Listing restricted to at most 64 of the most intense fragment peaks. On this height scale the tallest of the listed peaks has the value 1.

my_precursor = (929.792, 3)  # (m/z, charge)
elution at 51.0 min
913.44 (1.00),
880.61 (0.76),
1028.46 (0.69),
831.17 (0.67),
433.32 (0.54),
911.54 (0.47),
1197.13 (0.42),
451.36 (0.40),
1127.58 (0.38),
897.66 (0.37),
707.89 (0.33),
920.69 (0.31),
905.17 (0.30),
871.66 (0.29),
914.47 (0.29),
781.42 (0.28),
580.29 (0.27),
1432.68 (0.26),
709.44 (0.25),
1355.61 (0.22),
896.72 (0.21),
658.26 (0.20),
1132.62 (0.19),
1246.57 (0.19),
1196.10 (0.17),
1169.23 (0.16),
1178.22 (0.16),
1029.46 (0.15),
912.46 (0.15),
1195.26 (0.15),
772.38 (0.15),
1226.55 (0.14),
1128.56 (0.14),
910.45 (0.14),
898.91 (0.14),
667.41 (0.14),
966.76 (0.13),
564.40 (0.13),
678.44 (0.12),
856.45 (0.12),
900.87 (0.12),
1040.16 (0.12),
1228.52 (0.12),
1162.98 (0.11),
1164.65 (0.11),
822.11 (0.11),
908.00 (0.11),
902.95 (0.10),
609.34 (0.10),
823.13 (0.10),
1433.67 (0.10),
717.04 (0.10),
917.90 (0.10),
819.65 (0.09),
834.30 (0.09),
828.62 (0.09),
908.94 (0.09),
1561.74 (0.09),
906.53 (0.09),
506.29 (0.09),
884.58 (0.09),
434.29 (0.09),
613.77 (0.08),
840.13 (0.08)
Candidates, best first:
  [TMTpro]-QPSQNDSANSVEVVN[Deamidated]GM[Oxidation]EEK[TMTpro] - 95%
PTMs: a TMTpro tag on the N-terminus, deamidation on N15, oxidation on M17 and a TMTpro tag on K20; Chemical formula: C102[13C]14H189N27[15N]4O45S; Calculated mass: 2786.3526 Da; Share of listed intensity explained: 69%; Cleavages seen: 13 of 19; From protein: Autophagy-related protein 2 homolog B (ATG2B, Q96BY7); Location: 1773-1792; Protein's organism: Homo sapiens; Observed mass: 2786.354 Da
Fragment matches:
  433.32 b1 or y1-H2O
  451.36 y1
  564.40 y7++
  580.29 y2
  613.77 y8++
  658.26 b10-H2O++
  667.41 b10++
  678.44 y9++
  707.89 b11-H2O++
  709.44 y3
  717.04 b11++
  772.38 b12-H2O++
  781.42 b12++
  822.11 b13-H2O++
  828.62 y12++
  831.17 b13++
  856.45 y4
  871.66 b14-H2O++
  880.61 b14++
  913.44 y5
  914.47 y5 isotope
  966.76 b16++
  1028.46 y6
  1029.46 y6 isotope
  1040.16 b17++
  1127.58 y7
  1128.56 y7 isotope
  1132.62 b8
  1169.23 b19++ or y19-H2O++
  1178.22 y19++
  1226.55 y8
  1228.52 b9-H2O
  1246.57 b9
  1355.61 y9
  1432.68 b11
  1433.67 b11 isotope
  1561.74 b12

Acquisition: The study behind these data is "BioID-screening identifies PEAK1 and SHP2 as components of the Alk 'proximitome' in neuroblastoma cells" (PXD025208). Derived from Homo sapiens. Protein cleavage by trypsin. Precursors were fragmented using CID; instrument: Orbitrap Fusion Lumos. Fragment m/z values are accurate only to about 0.5.